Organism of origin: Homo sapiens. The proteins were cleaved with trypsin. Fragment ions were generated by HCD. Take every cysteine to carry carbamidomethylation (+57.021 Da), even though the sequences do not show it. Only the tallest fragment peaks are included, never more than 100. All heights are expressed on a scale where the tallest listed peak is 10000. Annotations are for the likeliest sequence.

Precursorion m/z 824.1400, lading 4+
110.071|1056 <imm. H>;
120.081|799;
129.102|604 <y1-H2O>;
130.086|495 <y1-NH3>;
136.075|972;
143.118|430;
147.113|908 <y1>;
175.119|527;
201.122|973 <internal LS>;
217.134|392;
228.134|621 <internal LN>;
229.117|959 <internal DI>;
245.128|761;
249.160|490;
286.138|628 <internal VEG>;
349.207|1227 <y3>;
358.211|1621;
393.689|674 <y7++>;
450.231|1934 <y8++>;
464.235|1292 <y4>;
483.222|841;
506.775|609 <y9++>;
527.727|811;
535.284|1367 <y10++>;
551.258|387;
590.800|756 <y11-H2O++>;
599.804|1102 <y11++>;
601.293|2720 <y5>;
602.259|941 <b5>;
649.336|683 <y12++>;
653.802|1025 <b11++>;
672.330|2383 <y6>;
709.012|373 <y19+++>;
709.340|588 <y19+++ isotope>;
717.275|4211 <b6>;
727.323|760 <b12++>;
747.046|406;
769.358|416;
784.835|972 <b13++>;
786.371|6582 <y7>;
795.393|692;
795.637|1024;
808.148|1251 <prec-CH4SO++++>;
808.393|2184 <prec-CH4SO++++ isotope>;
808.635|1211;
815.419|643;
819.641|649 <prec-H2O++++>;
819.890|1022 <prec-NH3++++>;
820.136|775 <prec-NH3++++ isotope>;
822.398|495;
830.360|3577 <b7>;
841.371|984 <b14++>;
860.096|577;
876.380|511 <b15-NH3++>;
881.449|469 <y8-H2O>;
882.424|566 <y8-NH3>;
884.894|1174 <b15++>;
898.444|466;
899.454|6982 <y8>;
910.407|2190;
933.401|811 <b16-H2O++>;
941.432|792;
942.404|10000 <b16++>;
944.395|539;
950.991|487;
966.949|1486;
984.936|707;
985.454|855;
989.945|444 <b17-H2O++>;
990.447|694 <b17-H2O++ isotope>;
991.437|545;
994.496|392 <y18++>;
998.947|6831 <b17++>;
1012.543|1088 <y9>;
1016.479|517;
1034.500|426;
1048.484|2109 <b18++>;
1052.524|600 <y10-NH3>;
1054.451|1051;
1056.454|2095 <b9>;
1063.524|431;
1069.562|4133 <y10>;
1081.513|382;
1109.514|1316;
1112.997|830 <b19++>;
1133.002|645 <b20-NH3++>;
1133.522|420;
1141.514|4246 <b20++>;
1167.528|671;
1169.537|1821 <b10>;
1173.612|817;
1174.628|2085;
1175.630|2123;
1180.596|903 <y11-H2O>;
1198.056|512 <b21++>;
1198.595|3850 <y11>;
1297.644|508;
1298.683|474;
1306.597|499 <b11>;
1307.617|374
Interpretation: DNRTDDIPELHM(+15.99)DLSDIVEGILNAHDTTK
Match confidence: 0.99
Mods: oxidation on M12; Chemical formula: C137H221N39O53S; Error: -6.3 ppm; Protein: Ubiquitin carboxyl-terminal hydrolase 32 (USP32, Q8NFA0); Location: 302-330; Order not fixed by the main ion series: D1-D5, P8-E9